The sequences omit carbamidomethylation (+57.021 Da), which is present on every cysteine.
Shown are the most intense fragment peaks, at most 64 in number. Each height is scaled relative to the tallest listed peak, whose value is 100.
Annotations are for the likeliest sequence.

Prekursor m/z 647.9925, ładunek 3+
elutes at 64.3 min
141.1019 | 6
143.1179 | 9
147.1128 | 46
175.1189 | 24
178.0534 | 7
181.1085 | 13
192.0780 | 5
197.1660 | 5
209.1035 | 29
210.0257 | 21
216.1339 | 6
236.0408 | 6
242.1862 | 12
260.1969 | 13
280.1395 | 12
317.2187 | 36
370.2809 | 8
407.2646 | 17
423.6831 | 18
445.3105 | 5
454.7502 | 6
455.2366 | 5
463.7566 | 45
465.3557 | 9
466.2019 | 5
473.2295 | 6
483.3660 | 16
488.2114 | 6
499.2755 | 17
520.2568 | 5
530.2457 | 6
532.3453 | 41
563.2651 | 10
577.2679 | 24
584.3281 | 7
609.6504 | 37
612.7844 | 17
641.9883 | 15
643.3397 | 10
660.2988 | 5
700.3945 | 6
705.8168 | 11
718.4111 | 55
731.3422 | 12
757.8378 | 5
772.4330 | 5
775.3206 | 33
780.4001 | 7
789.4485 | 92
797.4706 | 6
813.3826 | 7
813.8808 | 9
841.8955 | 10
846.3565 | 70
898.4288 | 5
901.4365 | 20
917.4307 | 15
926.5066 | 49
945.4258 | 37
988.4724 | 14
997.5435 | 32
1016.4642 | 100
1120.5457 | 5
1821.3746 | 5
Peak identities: y1 at 147.1128; y2 at 260.1969; y3 at 317.2187; y4 at 445.3105; y5 at 532.3453; y7 at 718.4111; y8 at 789.4485; y9 at 926.5066; y9++ at 463.7566; y10 at 997.5435; y10++ at 499.2755; y12++ at 584.3281; y18+++ at 609.6504; b4 at 488.2114; b7 at 775.3206; b8 at 846.3565; b8++ at 423.6831; b9 at 945.4258; b10 at 1016.4642; b11++ at 577.2679; b12++ at 612.7844; b14++ at 705.8168; b16++ at 813.3826; b17++ at 841.8955; b18++ at 898.4288; y2-H2O at 242.1862; y7-H2O at 700.3945; y9-H2O++ at 454.7502; a9 at 917.4307; a10 at 988.4724; precursor-H2O+++ at 641.9883; int AH-CO at 181.1085; int AH at 209.1035; int SK at 216.1339; int AHA at 280.1395; b16++ isotope at 813.8808
Best match: DTRDSAEAVAHAADSKGLK - 99%
PTMs: none
Molecular formula: C79H132N26O31
Calculated monoisotopic mass: 1940.9552 Da
Explained intensity: 79%
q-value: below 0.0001
Precursor neutral mass: 1940.956 Da
Residues the ladder does not order: T2-D4, S5-E7, A13-D14

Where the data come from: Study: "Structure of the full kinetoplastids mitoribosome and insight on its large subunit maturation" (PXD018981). Organisms in this study: Leishmania tarentolae and Trypanosoma cruzi cruzi. Proteolysis: trypsin. Mass spectrometer Q Exactive, fragmentation HCD.